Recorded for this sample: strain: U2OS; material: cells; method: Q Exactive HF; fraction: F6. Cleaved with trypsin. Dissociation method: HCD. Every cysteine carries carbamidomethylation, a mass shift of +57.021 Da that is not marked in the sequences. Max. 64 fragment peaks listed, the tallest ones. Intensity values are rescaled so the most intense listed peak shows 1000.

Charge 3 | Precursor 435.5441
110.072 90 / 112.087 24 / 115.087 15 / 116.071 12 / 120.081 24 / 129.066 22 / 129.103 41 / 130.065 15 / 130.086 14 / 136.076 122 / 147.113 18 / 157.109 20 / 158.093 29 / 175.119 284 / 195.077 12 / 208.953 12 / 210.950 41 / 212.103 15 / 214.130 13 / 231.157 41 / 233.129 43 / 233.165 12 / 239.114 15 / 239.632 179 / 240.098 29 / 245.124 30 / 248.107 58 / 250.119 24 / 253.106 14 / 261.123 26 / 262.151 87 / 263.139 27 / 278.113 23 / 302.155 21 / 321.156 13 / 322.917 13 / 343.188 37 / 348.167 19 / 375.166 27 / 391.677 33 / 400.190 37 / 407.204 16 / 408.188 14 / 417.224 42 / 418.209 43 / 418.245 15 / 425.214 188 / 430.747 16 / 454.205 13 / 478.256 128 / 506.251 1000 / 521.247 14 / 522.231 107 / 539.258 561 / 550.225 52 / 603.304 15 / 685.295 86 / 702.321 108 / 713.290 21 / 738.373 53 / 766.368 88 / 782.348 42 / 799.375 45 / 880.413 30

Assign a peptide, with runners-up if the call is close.
RWYPYNYSR
P(correct): 0.99

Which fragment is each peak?
112.087	immonium R-NH3
136.076	immonium Y
157.109	y1-H2O
158.093	y1-NH3
175.119	y1
233.129	internal YP-CO
245.124	y2-NH3
250.119	internal YN-CO
261.123	internal YP
262.151	y2
278.113	internal YN
302.155	b4^2
343.188	b2
375.166	internal PYN
391.677	y6-NH3^2
400.190	y6^2
407.204	y3-H2O
408.188	y3-NH3
425.214	y3
478.256	a3
506.251	b3
521.247	y4-H2O
539.258	y4
603.304	b4
685.295	y5-NH3
702.321	y5
738.373	a5
766.368	b5
782.348	y6-NH3
799.375	y6
880.413	b6

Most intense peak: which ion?
Peak at m/z 506.251, assigned b3: the first 3 residues (RWY), charge 1+.

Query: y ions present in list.
y1, y2, y3, y4, y5 and y6.

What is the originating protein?
RNA/RNP complex-1-interacting phosphatase (DUSP11, O75319), residues 311 to 319.

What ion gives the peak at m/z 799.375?
Identity of m/z 799.375: y6 - the last 6 residues (PYNYSR), charge 1+.